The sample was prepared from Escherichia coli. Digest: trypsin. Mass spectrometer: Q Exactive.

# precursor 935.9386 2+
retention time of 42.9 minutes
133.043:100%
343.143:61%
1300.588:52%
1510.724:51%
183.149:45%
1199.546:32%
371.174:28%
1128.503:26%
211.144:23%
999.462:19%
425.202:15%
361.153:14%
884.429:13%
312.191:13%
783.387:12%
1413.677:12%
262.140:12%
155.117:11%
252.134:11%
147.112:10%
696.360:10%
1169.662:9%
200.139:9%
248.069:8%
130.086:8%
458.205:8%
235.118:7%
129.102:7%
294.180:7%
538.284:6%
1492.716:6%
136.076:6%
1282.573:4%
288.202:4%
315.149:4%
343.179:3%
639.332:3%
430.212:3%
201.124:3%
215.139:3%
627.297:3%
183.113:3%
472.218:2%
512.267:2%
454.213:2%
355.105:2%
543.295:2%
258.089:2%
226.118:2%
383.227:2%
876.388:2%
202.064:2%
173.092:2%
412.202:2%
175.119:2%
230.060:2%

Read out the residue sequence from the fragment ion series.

Since the precursor at m/z 935.9386 has charge 2+, its neutral mass is 1869.863 Da.

y ladder, starting at 19.018 for water plus a proton, read from the C-terminus:
y1 147.112: +128.094 = K
y2 262.140: +115.028 = D
y3 425.202: +163.062 = Y
y4 538.284: +113.082 = L/I
y5 639.332: +101.048 = T
y6 696.360: +57.028 = G
y7 783.387: +87.027 = S
y8 884.429: +101.042 = T
y9 999.462: +115.033 = D
y10 1128.503: +129.041 = E
y11 1199.546: +71.043 = A
y12 1300.588: +101.042 = T
y13 1413.677: +113.089 = L/I
y14 1510.724: +97.047 = P
Last y ion to MH+: 360.15 = a gap (residues unknown)

b ions in order from the N-terminus, measured from a proton (1.007):
b2 201.124: +200.117 = maybe L/I + S, or T + V; order not shown
b3 361.153: +160.029 = C(+57.02)
b4 458.205: +97.052 = P

Combined: <200.117>C[+57.0215]PLTAEDTSGTLYDK. These steps give only the mass of each gap. Leu and Ile weigh the same, so both are written L.

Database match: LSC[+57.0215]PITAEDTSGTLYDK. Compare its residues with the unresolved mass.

The gap of 200.117 is LS, calculated 200.116.
Whole peptide: calculated 1869.867 Da, measured 1869.863.

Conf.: 0.99
Ions assigned: {"y1-H2O": 129.102, "y1-NH3": 130.086, "immonium C(cam)": 133.043, "immonium Y": 136.076, "y1": 147.112, "internal TA": 173.092, "b2-H2O": 183.113, "internal PI-CO": 183.149, "b2": 201.124, "internal PI": 211.144, "internal IT": 215.139, "internal SC[+57.0215]-H2O": 230.060, "internal SC[+57.0215]": 248.069, "internal C[+57.0215]P": 258.089, "y2": 262.140, "internal PIT-H2O": 294.180, "internal PIT": 312.191, "b3-H2O": 343.143, "b3": 361.153, "internal C[+57.0215]PI": 371.174, "internal PITA": 383.227, "y3": 425.202, "a4": 430.212, "b4": 458.205, "internal C[+57.0215]PIT": 472.218, "internal PITAE": 512.267, "y4": 538.284, "internal PITAED": 627.297, "y5": 639.332, "y6": 696.360, "y7": 783.387, "y8": 884.429, "y9": 999.462, "y10": 1128.503, "y11": 1199.546, "y12-H2O": 1282.573, "y12": 1300.588, "y13": 1413.677, "y14-H2O": 1492.716, "y14": 1510.724}